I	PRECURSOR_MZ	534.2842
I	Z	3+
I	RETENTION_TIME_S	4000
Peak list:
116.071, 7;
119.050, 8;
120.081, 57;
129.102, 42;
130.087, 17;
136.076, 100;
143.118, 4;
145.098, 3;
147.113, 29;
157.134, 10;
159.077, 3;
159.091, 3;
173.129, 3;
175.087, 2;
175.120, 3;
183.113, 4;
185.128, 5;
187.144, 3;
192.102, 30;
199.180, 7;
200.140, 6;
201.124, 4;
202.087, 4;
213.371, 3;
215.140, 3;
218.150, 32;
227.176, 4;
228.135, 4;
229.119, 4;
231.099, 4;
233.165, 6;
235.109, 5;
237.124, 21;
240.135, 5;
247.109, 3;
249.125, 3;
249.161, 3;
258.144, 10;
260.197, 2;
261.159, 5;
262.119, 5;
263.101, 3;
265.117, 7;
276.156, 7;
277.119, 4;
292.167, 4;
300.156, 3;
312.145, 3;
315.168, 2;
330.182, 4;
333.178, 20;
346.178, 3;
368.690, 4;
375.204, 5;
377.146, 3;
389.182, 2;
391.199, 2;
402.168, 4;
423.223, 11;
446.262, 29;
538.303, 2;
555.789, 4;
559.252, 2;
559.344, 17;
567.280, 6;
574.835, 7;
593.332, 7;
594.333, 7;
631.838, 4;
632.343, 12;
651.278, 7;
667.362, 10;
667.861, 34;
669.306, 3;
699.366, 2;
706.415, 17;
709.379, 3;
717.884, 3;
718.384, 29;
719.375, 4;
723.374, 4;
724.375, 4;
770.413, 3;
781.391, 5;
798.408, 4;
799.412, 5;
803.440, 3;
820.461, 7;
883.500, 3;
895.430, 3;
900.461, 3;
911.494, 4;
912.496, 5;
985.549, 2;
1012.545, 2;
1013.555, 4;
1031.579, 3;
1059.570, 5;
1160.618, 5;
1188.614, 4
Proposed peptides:
1. YKDFNLNFLIDAK | 99%
Mods: none
Intensity explained: 53%
Backbone bonds with an ion: 8 of 12
Residues the ladder does not order: Y1-K2, D3-L6
Peaks accounted for: 120.081: immonium F; 129.102: y1-H2O; 130.087: y1-NH3; 136.076: immonium Y; 147.113: y1; 199.180: int LI-CO; 200.140: y2-H2O; 201.124: y2-NH3; 218.150: y2; 227.176: int LI; 228.135: int NL; 229.119: int ID; 233.165: int FL-CO; 235.109: int DF-CO; 261.159: int FL; 262.119: int FN; 263.101: int DF; 292.167: b2; 300.156: int IDA; 315.168: y3-H2O; 333.178: y3; 375.204: int FNL; 377.146: int DFN; 389.182: b3-H2O; 391.199: b6^2; 446.262: y4; 559.344: y5; 651.278: b5-NH3; 706.415: y6; 781.391: b6; 820.461: y7; 895.430: b7

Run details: Organism of origin: Maribacter sp. MAR_2009_72. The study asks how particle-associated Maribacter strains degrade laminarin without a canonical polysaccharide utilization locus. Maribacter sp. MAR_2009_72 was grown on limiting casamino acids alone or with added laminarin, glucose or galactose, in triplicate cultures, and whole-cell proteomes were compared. The sample: strain: MAR_2009_72 (DSM 29384); material: cells; medium: HaHa_100V with 0.3 g/L casamino acids; treatment: galactose; dose: 2 g/L; time: harvest at OD600 0.25. The peptides come from proteins digested with trypsin. Fragmentation by HCD; spectra measured on Q Exactive HF.